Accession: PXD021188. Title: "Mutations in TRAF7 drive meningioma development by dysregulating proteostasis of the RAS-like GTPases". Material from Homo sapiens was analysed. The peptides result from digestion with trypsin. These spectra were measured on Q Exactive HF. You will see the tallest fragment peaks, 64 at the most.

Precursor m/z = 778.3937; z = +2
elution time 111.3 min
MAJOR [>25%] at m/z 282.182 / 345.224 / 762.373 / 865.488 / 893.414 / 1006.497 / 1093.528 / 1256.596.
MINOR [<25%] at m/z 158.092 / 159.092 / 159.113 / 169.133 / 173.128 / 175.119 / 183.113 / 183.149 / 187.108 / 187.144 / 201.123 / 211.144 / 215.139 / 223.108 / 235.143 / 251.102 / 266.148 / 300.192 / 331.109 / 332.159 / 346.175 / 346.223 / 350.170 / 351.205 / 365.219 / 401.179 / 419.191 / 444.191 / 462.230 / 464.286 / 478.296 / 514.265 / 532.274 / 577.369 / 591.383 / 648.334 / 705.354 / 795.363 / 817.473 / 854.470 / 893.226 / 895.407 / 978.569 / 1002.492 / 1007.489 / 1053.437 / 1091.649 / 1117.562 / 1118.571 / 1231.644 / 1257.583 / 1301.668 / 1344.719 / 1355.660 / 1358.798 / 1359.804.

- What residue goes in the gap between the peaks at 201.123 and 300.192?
  Taking the difference yields 99.069, in agreement with valine (V), residue mass 99.068.

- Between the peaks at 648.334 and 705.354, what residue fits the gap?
  The match is glycine (G): gap 57.020, residue mass 57.021.

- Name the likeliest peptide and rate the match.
  ISVYSIMGGSTDGLR (prob. 0.99)

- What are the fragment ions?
  * 158.092 = y(1)-NH3
* 159.113 = internal SV-CO
* 173.128 = a(2)
* 175.119 = y(1)
* 183.113 = b(2)-H2O
* 187.108 = internal SV
* 201.123 = b(2)
* 223.108 = internal YS-CO
* 251.102 = internal YS
* 282.182 = b(3)-H2O
* 300.192 = b(3)
* 332.159 = internal SVY-H2O
* 345.224 = y(3)
* 350.170 = internal SVY
* 532.274 = b(5)-H2O
* 648.334 = y(6)
* 705.354 = y(7)
* 762.373 = y(8)
* 893.414 = y(9)
* 1006.497 = y(10)
* 1093.528 = y(11)
* 1256.596 = y(12)
* 1355.660 = y(13)

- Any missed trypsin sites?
  No site was missed.